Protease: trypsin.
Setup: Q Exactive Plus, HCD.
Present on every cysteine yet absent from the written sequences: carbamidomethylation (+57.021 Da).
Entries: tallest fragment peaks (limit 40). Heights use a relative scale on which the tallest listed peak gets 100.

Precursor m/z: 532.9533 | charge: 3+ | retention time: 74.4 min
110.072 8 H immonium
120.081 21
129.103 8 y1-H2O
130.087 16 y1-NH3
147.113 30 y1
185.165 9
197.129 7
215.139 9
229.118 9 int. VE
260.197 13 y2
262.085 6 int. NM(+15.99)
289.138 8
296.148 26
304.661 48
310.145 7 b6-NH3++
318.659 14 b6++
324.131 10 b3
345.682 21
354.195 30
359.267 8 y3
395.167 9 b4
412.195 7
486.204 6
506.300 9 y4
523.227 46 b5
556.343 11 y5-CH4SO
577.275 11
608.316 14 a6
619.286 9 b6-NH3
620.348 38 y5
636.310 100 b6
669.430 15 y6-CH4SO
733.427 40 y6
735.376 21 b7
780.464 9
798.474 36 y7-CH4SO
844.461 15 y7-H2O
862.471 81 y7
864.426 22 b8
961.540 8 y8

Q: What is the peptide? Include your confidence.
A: GEHAQLVELNM(+15.99)VLK - 0.99

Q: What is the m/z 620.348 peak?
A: That peak, m/z 620.348, is y5: the last 5 residues (NMVLK), charge 1+.

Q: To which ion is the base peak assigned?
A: Peak at m/z 636.310, assigned b6: the first 6 residues (GEHAQL), charge 1+.